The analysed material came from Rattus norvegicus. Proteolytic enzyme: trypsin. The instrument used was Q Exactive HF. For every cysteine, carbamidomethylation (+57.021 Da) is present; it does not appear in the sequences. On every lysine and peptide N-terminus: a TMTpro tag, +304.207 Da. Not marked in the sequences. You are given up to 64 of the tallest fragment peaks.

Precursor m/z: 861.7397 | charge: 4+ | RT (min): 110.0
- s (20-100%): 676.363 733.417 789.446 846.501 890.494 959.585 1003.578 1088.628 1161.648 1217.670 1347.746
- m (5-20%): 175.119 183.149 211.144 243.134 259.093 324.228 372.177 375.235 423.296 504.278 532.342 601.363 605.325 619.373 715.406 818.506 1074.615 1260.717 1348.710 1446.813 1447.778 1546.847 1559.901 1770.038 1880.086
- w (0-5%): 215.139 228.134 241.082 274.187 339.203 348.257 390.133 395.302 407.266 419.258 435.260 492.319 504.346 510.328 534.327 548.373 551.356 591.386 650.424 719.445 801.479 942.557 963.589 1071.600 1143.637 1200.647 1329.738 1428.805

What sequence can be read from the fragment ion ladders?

The precursor at m/z 861.7397, charge 4+, has a neutral mass of 3442.930 Da.

In the y series, reading runs from the C-terminus and begins at water plus a proton (19.018):
y1 175.119: +156.101 = R
y2 274.187: +99.068 = V
y3 375.235: +101.048 = T
y4 504.278: +129.043 = E
y5 605.325: +101.047 = T
y6 676.363: +71.038 = A
y7 789.446: +113.083 = L/I
y8 890.494: +101.048 = T
y9 1003.578: +113.084 = L/I
y10 1074.615: +71.037 = A
y11 1161.648: +87.033 = S
y12 1260.717: +99.069 = V
y13 1347.746: +87.029 = S
y14 1446.813: +99.067 = V
y15 1559.901: +113.088 = L/I
y17 1770.038: +210.137 = perhaps L/I + P (order unknown)
Delta (MH+ - last y): 1673.90 = a gap, not read here

b series, N-terminal end first, starting from the mass of a proton (1.007):
b ion 419.258: +418.251 = perhaps N, or G + G, after taking off the terminal +304.21
b ion 532.342: +113.084 = L/I
b ion 619.373: +87.031 = S
b ion 733.417: +114.044 = N
b ion 846.501: +113.084 = L/I
b ion 959.585: +113.084 = L/I
b ion 1088.628: +129.043 = E
b ion 1217.670: +129.042 = E
b ion 1348.710: +131.040 = M
b ion 1447.778: +99.068 = V
b ion 1546.847: +99.069 = V

Across the two ladders, b 1546.847 to the complement of y 1770.038: 128.06 = Q

The steps fix <418.251>LSNLLEEMVVQ<210.137>LVSVSALTLATETVR, where a mass stands for residues that they leave open. Any L could be I.

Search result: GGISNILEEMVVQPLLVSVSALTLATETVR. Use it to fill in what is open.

418.251 = [TMTpro]-GG (calculated 418.250)
210.137 = PL (calculated 210.137)
Peptide mass: 3442.928 Da (calculated).

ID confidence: 99%
Peak identities: 175.119 y_1 | 183.149 internal-PL-CO | 211.144 internal-PL | 215.139 internal-LT | 228.134 internal-NI | 241.082 internal-EE-H2O | 243.134 internal-LE | 259.093 internal-EE | 274.187 y_2 | 324.228 internal-PLL | 339.203 internal-QPL | 372.177 internal-LEE | 375.235 y_3 | 390.133 internal-EEM | 419.258 b_2 | 423.296 internal-PLLV | 504.278 y_4 | 504.346 a_3 | 510.328 internal-PLLVS | 532.342 b_3 | 601.363 b_4-H2O | 605.325 y_5 | 619.373 b_4 | 676.363 y_6 | 715.406 b_5-H2O | 733.417 b_5 | 789.446 y_7 | 818.506 a_6 | 846.501 b_6 | 890.494 y_8 | 942.557 b_7-NH3 | 959.585 b_7 | 1003.578 y_9 | 1071.600 b_8-NH3 | 1074.615 y_10 | 1088.628 b_8 | 1143.637 y_11-H2O | 1161.648 y_11 | 1200.647 b_9-NH3 | 1217.670 b_9 | 1260.717 y_12 | 1329.738 y_13-H2O | 1347.746 y_13 | 1348.710 b_10 | 1428.805 y_14-H2O | 1446.813 y_14 | 1447.778 b_11 | 1546.847 b_12 | 1559.901 y_15 | 1770.038 y_17 | 1880.086 y_18-H2O